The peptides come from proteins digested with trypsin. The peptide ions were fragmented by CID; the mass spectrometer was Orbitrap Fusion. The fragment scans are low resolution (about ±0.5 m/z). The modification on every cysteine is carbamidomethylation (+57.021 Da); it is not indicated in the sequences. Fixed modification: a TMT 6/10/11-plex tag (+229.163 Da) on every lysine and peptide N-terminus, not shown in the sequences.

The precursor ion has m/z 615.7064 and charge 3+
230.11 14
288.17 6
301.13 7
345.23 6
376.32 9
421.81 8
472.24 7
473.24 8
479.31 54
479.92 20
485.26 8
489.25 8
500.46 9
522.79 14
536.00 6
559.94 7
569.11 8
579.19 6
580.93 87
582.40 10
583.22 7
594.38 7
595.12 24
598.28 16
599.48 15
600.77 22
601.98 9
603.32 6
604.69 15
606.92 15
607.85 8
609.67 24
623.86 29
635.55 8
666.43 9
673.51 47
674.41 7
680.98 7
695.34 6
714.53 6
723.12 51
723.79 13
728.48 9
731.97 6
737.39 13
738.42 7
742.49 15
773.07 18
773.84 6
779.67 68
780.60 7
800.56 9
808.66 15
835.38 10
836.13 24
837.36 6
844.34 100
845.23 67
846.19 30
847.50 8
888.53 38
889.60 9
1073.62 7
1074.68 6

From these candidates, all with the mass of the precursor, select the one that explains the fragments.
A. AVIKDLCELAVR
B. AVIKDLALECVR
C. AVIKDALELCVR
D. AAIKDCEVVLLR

D, i.e. AAIKDCEVVLLR. Count the b and y ions that match: 7 for A, 5 for B, 5 for C and 17 for D.

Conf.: near certain
Peaks accounted for:
288.17 y_2
500.46 y_4
728.48 y_6
888.53 y_7
680.98 y_9²⁺
737.39 y_10²⁺
773.07 y_11²⁺
301.13 b_1
485.26 b_3
421.81 b_4²⁺
479.31 b_5²⁺
623.86 b_7²⁺
673.51 b_8²⁺
723.12 b_9²⁺
779.67 b_10²⁺
836.13 b_11²⁺
582.40 y_5-NH3
609.67 precursor-H2O³⁺
889.60 y_7 isotope